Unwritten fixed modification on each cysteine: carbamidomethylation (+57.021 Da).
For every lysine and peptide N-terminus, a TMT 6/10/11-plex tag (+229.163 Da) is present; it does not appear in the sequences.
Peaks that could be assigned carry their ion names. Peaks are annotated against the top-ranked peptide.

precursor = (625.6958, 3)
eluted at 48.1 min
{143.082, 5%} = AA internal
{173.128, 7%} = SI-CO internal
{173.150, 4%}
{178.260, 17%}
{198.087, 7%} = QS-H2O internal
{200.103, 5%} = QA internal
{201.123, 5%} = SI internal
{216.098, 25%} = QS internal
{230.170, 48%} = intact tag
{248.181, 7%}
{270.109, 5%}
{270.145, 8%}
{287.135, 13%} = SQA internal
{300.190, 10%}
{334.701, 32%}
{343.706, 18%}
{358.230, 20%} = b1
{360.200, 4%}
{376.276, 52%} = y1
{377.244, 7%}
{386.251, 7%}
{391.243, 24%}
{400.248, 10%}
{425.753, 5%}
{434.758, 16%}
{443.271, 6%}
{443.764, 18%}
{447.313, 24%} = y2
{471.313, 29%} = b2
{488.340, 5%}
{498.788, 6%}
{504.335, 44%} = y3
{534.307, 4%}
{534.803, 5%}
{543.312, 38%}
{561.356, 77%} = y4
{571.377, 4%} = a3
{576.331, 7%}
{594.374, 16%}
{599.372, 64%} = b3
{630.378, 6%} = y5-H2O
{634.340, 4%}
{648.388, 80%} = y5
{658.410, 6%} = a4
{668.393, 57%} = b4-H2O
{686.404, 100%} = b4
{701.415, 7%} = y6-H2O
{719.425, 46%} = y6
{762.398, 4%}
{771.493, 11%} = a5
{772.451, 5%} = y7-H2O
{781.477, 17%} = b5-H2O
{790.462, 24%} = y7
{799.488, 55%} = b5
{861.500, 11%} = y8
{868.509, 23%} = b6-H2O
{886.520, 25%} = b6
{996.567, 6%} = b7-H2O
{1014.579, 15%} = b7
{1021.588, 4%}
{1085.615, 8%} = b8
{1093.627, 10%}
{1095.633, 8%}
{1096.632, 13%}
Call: QLQSISQAAASGGAK
Chance of being right: 0.99
Close rivals: none in contention
Molecular formula: C74[13C]8H141N21[15N]2O26
Precursor mass error: +1.5 ppm
Cleavages seen: 14 of 14
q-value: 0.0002
Neutral mass: 1874.066 Da
Order not shown by the fragments: none

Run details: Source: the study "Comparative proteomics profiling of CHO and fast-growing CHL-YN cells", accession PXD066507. Derived from Cricetulus griseus. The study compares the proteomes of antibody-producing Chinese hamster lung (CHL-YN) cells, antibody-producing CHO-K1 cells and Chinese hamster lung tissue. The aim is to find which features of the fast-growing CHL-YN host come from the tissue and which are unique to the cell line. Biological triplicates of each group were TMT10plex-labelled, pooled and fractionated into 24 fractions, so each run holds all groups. Experimental condition: tmt channels: CHO-K1-IgG cells, CHL-YN-IgG cells, lung tissue (triplicates); fraction: 12. Digestion protease: trypsin. The measurements used Orbitrap Fusion Lumos as the mass spectrometer and HCD for fragmentation.